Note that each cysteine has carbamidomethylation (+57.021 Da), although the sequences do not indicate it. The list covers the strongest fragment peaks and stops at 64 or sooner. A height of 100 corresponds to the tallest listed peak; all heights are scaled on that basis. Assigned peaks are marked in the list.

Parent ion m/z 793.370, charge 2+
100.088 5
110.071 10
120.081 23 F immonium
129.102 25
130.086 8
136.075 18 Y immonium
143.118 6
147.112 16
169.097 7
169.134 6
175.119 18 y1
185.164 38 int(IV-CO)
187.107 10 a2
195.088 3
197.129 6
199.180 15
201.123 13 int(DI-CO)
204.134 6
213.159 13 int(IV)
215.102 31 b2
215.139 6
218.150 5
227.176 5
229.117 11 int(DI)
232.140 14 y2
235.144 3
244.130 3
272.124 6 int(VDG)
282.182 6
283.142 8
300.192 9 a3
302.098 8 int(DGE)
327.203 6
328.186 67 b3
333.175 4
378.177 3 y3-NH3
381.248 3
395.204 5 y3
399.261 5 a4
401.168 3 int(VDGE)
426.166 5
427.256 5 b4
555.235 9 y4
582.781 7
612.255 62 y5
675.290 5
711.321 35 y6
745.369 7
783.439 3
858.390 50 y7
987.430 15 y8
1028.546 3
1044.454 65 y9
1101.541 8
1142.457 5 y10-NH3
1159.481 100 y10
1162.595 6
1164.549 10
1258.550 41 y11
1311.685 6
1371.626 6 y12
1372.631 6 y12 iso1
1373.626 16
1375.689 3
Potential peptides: {"VDIVDGEFVGCYGR": "99%"}
Mods: only the fixed ones; Elemental formula: C69H104N18O23S; Calculated monoisotopic mass: 1584.7242 Da; Backbone bonds with an ion: 12 of 13; Order taken from the database: V1-D2

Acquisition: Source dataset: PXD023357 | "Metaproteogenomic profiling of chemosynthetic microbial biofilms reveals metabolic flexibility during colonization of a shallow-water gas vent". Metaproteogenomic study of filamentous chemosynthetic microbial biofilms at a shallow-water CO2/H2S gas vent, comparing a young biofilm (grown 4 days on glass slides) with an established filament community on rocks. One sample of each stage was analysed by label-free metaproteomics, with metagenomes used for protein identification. Sample details: organism: microbial mat metagenome (Epsilon- and Gammaproteobacteria); material: filamentous microbial biofilm; setting: shallow-water marine gas vent, about 3 m depth; extract: total protein, Laemmli buffer and urea, in-gel trypsin digest; method: label-free nanoLC-MS/MS, C18, Q Exactive HF, data-dependent acquisition. Digestion: trypsin.